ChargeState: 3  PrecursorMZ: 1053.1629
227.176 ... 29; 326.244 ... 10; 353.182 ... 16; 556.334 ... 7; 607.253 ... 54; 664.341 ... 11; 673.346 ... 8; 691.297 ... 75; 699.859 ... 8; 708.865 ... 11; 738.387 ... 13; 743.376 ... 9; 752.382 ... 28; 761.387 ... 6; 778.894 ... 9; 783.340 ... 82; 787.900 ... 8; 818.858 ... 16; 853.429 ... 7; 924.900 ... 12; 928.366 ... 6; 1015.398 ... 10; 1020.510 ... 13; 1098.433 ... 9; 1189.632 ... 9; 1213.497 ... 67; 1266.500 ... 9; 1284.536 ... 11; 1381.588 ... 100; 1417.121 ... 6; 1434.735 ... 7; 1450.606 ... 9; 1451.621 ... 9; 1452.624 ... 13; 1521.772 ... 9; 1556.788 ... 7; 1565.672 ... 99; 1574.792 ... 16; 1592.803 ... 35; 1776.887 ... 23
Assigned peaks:
m/z 227.176: b2
m/z 326.244: b3
m/z 353.182: int(AP(+15.99)AP)
m/z 556.334: b5
m/z 607.253: y11(2+)
m/z 673.346: b13-H2O(2+)
m/z 691.297: y13(2+)
m/z 708.865: b14-H2O(2+)
m/z 752.382: b15-H2O(2+)
m/z 761.387: b15(2+)
m/z 783.340: y15(2+)
m/z 787.900: b16-H2O(2+)
m/z 818.858: y16(2+)
m/z 853.429: b17(2+)
m/z 928.366: y8
m/z 1015.398: y9
m/z 1098.433: y10-H2O
m/z 1189.632: b11
m/z 1213.497: y11
m/z 1284.536: y12
m/z 1381.588: y13
m/z 1434.735: b14
m/z 1452.624: y14
m/z 1521.772: b15
m/z 1565.672: y15
m/z 1574.792: b16-H2O
m/z 1592.803: b16
m/z 1776.887: b18
Suggested sequence: ILVTETDKSTTSSASAP(+15.99)APAPTSSTDEENHP
Conf.: 40%
Could also be: none in contention
Observed mass: 3156.467 Da

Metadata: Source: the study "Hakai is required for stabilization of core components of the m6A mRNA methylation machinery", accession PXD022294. The sample derives from Drosophila melanogaster. Digestion protease: trypsin. Setup: Q Exactive Plus, HCD.